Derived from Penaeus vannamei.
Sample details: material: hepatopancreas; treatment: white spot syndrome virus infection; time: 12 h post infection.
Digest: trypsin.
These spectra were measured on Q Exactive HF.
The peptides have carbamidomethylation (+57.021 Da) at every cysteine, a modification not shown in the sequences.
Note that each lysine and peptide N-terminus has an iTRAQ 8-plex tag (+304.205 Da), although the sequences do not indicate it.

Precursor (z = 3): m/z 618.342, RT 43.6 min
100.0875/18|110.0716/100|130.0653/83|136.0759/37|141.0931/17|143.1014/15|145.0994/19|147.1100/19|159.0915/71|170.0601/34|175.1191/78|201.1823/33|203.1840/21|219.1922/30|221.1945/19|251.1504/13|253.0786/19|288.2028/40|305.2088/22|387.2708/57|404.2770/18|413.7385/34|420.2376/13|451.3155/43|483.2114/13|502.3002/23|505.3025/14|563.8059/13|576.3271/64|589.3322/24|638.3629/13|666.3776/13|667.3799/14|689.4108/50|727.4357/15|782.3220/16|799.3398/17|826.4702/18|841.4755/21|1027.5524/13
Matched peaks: 110.0716 -> imm(H); 159.0915 -> imm(W); 404.2770 -> b1; 413.7385 -> b5(2+); 451.3155 -> y1; 563.8059 -> b7(2+); 576.3271 -> b3; 689.4108 -> b4; 727.4357 -> y3; 826.4702 -> b5; 841.4755 -> y4; 1027.5524 -> y5
Peptide matches:
1. VGDLHWNFEK (confidence 99%)
Chemical formula: C72[13C]14H129N21[15N]2O22 | Backbone bonds with an ion: 7 of 9 | From protein: Glutathione peroxidase (C7M84_020518, A0A423SBU9)